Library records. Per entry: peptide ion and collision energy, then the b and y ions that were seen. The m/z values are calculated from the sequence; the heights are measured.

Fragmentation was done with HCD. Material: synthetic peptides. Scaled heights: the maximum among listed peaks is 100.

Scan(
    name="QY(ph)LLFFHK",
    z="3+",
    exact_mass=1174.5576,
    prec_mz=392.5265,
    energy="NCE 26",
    masses=np.array([142.589,147.113,216.124,284.172,289.658,372.096,431.240,485.180,524.257,578.309,598.264,691.393]),
    heights=np.array([3.0,19.0,17.0,61.0,49.0,14.0,100.0,44.0,6.0,84.0,20.0,8.0]),
    annotation=["y2++","y1","y3++","y2","y4++","b2","y3","b3","y7++","y4","b4","y5"]
)

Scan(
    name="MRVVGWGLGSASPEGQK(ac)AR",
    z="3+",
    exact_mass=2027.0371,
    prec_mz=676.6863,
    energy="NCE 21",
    masses=np.array([175.119,246.156,387.217,414.222,416.262,450.250,457.738,478.760,486.286,493.257,522.276,536.773,543.307,544.320,557.795,565.283,601.311,621.826,650.336,714.359,729.386,730.384,742.869,771.887,786.408,827.437,891.951,899.492,914.469,927.470,956.513,985.506,1043.546,1072.538,1114.583,1129.560,1201.615]),
    heights=np.array([3.0,2.0,1.0,79.0,3.0,4.0,35.0,7.0,4.0,2.0,12.0,3.0,1.0,3.0,13.0,7.0,51.0,1.0,4.0,2.0,7.0,9.0,2.0,4.0,9.0,100.0,2.0,12.0,40.0,3.0,8.0,7.0,6.0,3.0,16.0,6.0,24.0]),
    annotation=["y1","y2","b3","y7++","y3","b8++","y8++","b9++","b4","y9++","b10++","y10++","b5","y4","b11++","y11++","b12++","y12++","y13++","b14++","b6","y6","b15++","y15++","b7","y7","b17++","b8","y8","b18++","b9","y9","b10","y10","b11","y11","b12"]
)

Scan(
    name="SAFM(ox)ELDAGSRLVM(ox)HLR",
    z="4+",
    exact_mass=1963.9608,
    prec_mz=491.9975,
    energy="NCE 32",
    masses=np.array([159.076,175.119,213.135,286.652,288.203,306.145,362.206,385.885,424.228,425.262,453.180,461.922,470.779,504.937,514.295,542.806,553.948,572.297,578.324,582.223,602.971,635.838,671.366,692.380,695.307,756.901,784.450,810.334,830.419]),
    heights=np.array([30.0,11.0,2.0,1.0,6.0,14.0,3.0,32.0,8.0,9.0,7.0,4.0,1.0,3.0,9.0,60.0,18.0,6.0,70.0,9.0,12.0,100.0,4.0,38.0,1.0,52.0,2.0,2.0,9.0]),
    annotation=["b2","y1","y3++","y4++","y2","b3","y9+++","y10+++","y11+++","y3","b4","y12+++","y7++","y13+++","y8++","y9++","y14+++","y4","y10++","b5","y15+++","y11++","y5","y12++","b6","y13++","y6","b7","y14++"]
)

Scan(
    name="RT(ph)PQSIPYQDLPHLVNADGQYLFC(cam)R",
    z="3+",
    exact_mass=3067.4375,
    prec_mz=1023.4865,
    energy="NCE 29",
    masses=np.array([175.119,335.150,338.122,482.218,563.234,595.302,633.779,763.350,796.886,807.377,845.412,863.919,901.954,913.453,943.445,959.467,970.475,1005.993,1023.497,1058.472,1063.507,1129.510,1153.555,1243.552,1253.613,1266.551,1342.621,1366.168,1367.655,1379.635,1455.705,1592.764,1689.817]),
    heights=np.array([3.0,1.0,32.0,2.0,2.0,1.0,2.0,6.0,4.0,10.0,21.0,6.0,10.0,6.0,10.0,1.0,3.0,1.0,100.0,4.0,4.0,5.0,8.0,9.0,2.0,6.0,9.0,11.0,5.0,5.0,4.0,1.0,2.0]),
    annotation=["y1","y2","b2","y3","b4","y4","b10++","b6","y13++","b13++","y14++","b14++","y15++","b15++","y7","y16++","b16++","b17++","y17++","y8","b18++","y9","y19++","y10","y21++","b10","y11","y23++","b23++","b11","y12","y13","y14"]
)